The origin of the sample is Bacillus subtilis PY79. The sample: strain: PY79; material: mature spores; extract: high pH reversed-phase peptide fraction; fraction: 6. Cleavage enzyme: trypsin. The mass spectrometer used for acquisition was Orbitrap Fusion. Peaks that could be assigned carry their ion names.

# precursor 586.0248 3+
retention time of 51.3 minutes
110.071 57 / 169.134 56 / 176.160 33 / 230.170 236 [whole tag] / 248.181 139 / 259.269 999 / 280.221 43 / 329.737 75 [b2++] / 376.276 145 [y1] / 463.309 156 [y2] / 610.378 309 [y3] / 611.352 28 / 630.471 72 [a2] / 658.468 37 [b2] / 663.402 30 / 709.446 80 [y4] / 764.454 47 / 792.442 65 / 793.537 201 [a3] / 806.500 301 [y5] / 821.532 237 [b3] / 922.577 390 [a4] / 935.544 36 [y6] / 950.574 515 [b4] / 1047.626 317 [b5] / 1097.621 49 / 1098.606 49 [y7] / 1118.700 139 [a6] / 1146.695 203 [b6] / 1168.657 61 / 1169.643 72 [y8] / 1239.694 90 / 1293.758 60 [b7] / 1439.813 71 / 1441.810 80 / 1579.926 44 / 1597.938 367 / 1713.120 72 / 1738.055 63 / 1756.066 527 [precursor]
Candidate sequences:
#1 [TMT6plex]-K[TMT6plex]AYEPVFSK[TMT6plex] (confidence 99%)
Calculated mass: 1755.0539 Da | Intensity explained: 63% | Bonds covered: 8 of 8 | Neutral mass: 1755.053 Da